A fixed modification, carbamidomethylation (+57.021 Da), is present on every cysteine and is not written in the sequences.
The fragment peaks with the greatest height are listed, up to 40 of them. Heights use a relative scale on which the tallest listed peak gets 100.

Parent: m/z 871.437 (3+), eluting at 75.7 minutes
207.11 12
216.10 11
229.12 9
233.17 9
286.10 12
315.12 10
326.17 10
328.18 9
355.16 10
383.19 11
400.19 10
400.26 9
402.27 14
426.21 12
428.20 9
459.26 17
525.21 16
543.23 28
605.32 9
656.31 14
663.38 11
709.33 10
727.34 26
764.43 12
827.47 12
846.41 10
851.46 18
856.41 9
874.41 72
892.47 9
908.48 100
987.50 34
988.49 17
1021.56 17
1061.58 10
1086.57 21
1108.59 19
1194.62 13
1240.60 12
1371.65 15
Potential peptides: {"CGPLDLAFIVDSSESIGSTNFALAK": "confident, 99%"}
Formula: C115H182N28O39S | Calculated monoisotopic mass: 2611.2840 Da | Backbone bonds with an ion: 15 of 24
Fragment matches: 229.12: LD internal, 315.12: b3, 328.18: IVD internal, 383.19: GPLD internal, 402.27: y4, 428.20: b4, 525.21: b5-H2O, 543.23: b5, 656.31: b6, 663.38: y6, 709.33: b7-H2O, 727.34: b7, 764.43: y7, 846.41: a8, 851.46: y8, 856.41: b8-H2O, 874.41: b8, 908.48: y9, 987.50: b9, 1021.56: y10, 1086.57: b10, 1108.59: y11

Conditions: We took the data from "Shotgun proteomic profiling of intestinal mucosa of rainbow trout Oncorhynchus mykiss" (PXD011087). Sample: Oncorhynchus mykiss. Recorded for this sample: material: posterior intestinal mucosa; treatment: mock exposure (sterile tryptic soya broth); time: 3 days post exposure; extract: FASP tryptic digest. Enzyme: trypsin. MS used: TripleTOF 5600.